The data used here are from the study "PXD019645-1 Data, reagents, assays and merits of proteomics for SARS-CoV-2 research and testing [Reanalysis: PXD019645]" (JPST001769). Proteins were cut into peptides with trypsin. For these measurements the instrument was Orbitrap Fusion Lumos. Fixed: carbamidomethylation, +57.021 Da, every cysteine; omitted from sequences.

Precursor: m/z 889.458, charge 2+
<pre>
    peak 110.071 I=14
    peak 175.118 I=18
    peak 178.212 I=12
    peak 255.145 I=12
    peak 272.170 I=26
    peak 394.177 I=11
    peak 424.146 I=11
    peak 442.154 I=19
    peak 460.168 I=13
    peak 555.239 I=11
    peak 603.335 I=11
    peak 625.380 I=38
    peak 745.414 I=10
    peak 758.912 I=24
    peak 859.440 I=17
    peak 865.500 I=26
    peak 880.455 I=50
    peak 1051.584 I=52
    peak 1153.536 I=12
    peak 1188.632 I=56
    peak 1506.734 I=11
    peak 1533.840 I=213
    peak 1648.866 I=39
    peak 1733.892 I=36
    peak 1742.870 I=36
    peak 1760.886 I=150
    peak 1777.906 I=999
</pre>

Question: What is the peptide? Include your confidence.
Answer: EDNTIHWTRPQKPR - 99%

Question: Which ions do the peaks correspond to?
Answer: immonium H 110.071 | y1 175.118 | y2-NH3 255.145 | y2 272.170 | b4-H2O 442.154 | b4 460.168 | b5-H2O 555.239 | y9++ 603.335 | y5 625.380 | y12-NH3++ 758.912 | y7-NH3 865.500 | prec-H2O++ 880.455 | y8-NH3 1051.584 | b9 1153.536 | y9-NH3 1188.632 | b12 1506.734 | y12 1533.840 | y13 1648.866 | prec 1777.906